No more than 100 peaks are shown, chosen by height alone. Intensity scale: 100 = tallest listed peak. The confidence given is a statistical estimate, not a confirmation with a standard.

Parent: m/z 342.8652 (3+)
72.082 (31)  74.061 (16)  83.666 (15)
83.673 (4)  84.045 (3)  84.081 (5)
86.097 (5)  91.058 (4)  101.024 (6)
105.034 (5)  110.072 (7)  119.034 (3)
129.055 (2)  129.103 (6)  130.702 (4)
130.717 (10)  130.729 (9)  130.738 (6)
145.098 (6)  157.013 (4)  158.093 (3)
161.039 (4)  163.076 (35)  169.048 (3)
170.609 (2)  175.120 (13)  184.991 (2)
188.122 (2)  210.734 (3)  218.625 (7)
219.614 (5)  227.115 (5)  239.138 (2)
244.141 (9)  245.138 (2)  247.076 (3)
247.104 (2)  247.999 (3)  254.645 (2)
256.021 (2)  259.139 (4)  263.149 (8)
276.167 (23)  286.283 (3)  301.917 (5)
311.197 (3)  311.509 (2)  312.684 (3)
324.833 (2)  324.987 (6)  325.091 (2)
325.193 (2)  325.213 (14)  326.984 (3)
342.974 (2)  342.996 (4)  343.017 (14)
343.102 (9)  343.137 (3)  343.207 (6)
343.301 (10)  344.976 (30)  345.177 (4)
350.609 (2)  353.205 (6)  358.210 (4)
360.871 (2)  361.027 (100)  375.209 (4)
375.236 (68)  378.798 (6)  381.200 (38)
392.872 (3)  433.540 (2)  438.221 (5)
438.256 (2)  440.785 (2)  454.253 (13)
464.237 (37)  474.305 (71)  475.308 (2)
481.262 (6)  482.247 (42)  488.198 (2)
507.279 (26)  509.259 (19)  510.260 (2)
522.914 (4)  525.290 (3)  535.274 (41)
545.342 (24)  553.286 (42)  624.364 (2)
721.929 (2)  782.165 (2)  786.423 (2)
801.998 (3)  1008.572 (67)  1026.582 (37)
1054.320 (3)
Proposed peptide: SRHTAVVTR
Probability correct: 0.99
Modified residues: none
Chemical formula: C42H75N17O13
Theoretical neutral mass: 1025.5730 Da
Mass error: +0.7 ppm
Matched intensity: 48%
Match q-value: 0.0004
Organism: Homo sapiens
Stretches of unproven order: S1-R2
Peak assignments: 72.082 immonium V; 74.061 immonium T; 110.072 immonium H; 158.093 y1-NH3; 175.120 y1; 188.122 y3^2; 227.115 b2-NH3; 244.141 b2; 259.139 y2-NH3; 276.167 y2; 353.205 a3; 358.210 y3-NH3; 375.236 y3; 381.200 b3; 454.253 a4; 464.237 b4-H2O; 474.305 y4; 475.308 y4+i; 482.247 b4; 525.290 a5; 535.274 b5-H2O; 545.342 y5; 553.286 b5; 1026.582 prec

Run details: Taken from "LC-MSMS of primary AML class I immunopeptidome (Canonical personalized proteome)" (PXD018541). The sample comes from Homo sapiens. Recorded for this sample: material: xenograft tumor from NSG mouse; clinical group: acute myeloid leukemia; extract: MHC class I peptides. Protease digestion: not performed. Note that the instrument was Q Exactive HF.